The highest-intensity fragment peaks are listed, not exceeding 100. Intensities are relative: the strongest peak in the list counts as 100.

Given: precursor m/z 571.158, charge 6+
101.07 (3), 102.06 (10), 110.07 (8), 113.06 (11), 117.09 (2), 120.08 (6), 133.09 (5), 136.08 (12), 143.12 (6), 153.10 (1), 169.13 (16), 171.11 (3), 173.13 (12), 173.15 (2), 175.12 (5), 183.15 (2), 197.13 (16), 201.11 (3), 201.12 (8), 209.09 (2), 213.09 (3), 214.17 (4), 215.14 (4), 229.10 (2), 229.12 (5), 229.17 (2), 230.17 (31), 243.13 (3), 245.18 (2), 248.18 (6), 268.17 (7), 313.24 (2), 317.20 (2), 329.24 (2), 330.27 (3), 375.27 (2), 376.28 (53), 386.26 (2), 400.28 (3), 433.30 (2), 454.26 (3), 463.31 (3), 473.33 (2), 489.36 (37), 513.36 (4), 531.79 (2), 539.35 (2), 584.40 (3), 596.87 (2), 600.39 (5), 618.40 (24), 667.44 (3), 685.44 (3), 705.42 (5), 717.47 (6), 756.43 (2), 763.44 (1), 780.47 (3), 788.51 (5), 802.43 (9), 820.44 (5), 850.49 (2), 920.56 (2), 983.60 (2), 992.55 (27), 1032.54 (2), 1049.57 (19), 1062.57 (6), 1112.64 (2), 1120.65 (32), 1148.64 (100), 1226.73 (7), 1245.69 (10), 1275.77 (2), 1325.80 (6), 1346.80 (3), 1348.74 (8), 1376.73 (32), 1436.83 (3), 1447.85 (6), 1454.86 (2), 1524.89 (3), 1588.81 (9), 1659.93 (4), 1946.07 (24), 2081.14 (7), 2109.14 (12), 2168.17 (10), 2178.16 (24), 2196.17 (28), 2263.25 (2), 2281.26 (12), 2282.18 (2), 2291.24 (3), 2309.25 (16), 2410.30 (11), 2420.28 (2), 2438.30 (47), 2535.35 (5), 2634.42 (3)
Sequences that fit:
1. [+229.1629]-SHLGRPDGVPMPDK[+229.1629]YSLEPVAVELK[+229.1629] (prob. 99%)
Modifications: a TMT 6/10/11-plex tag on the N-terminus, a TMT 6/10/11-plex tag on K14 and a TMT 6/10/11-plex tag on K25
Monoisotopic mass: 3420.9048 Da
Explained intensity: 83%
Bonds covered: 20 of 24
Protein: Phosphoglycerate kinase 1 (PGK1, P00558)
Residues: 62-86
Observed mass: 3420.904 Da
Order not shown by the fragments: L3-R5, P6-D7, P12-D13
Interpreted peaks: 376.28 y1 | 489.36 y2 | 245.18 y2^2+ | 618.40 y3 | 717.47 y4 | 788.51 y5 | 317.20 b1 | 454.26 b2 | 780.47 b5 | 992.55 b7 | 1049.57 b8 | 1148.64 b9 | 1245.69 b10 | 1376.73 b11 | 1588.81 b13 | 1946.07 b14 | 2109.14 b15 | 2196.17 b16 | 2309.25 b17 | 2438.30 b18 | 2535.35 b19 | 2634.42 b20 | 600.39 y3-18 | 763.44 b5-17 | 1032.54 b8-17 | 2178.16 b16-18 | 2291.24 b17-18 | 2420.28 b18-18 | 539.35 a3 | 1120.65 a9 | 1348.74 a11 | 2081.14 a15 | 2168.17 a16 | 2281.26 a17 | 2410.30 a18 | 143.12 internal-LG-28 | 169.13 internal-VP-28 | 171.11 internal-LG | 173.13 internal-SL-28 | 197.13 internal-VP | 201.11 internal-PM-28 | 201.12 internal-SL | 213.09 internal-PD | 215.14 internal-LE-28 | 229.10 internal-PM | 229.12 internal-VE | 243.13 internal-LE | 268.17 internal-PVA | 820.44 internal-PDK[+229.1629]YS | 102.06 E immonium | 110.07 H immonium | 136.08 Y immonium | 230.17 whole tag

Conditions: Species: Homo sapiens. Recorded for this sample: strain: iPSC line with NKX2-1 GFP and SFTPC tdTomato reporters; material: iPSC-derived alveolar epithelial type 2 cells; genotype: doxycycline-inducible KRAS G12D in AAVS1; extract: whole proteome; tmt mix: doxycycline vs vehicle. Digestion: trypsin. Acquisition was done on Q Exactive HF-X. Fragment peaks have been charge-reduced to 1+ wherever their charge could be determined.